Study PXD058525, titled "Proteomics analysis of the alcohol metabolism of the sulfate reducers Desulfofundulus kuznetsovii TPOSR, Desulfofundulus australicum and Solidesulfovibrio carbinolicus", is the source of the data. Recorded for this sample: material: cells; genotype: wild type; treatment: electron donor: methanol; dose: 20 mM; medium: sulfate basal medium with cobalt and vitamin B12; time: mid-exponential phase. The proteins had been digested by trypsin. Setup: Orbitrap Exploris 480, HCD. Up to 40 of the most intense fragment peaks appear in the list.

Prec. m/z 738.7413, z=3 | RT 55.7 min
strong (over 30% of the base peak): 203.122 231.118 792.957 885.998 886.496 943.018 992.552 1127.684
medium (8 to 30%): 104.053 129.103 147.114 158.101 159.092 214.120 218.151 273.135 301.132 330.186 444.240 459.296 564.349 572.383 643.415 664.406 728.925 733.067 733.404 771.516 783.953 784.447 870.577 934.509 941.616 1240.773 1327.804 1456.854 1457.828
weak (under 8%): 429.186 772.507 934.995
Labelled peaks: 147.11 (y1), 218.15 (y2), 459.30 (y5), 572.38 (y6), 643.42 (y7), 771.52 (y8), 870.58 (y9), 941.62 (y10), 1127.68 (y12), 564.35 (y12++), 1240.77 (y13), 1327.80 (y14), 664.41 (y14++), 1456.85 (y15), 728.93 (y15++), 792.96 (y16++), 886.00 (y17++), 943.02 (y18++), 992.55 (y19++), 231.12 (b2), 330.19 (b3), 129.10 (y1-H2O), 783.95 (y16-H2O++), 784.45 (y16-NH3++), 934.51 (y18-NH3++), 203.12 (a2), 733.07 (p-NH3+++), 214.12 (internal-VN), 273.14 (internal-NW-CO), 301.13 (internal-NW), 104.05 (Imm-M), 159.09 (Imm-W), 733.40 (p-NH3+++ isotope), 886.50 (y17++ isotope)
Shortlist: {"MVVNWQESLGEAVKALGALAK": 0.99}
Chemical formula: C99H164N26O29S
Theoretical neutral mass: 2213.1878 Da
Precursor mass error: +6.4 ppm
Bonds covered: 16 of 20
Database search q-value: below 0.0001
From protein: Carboxymuconolactone decarboxylase family protein (C3Y92_16975, A0A4P6HQ56)
Neutral mass: 2213.202 Da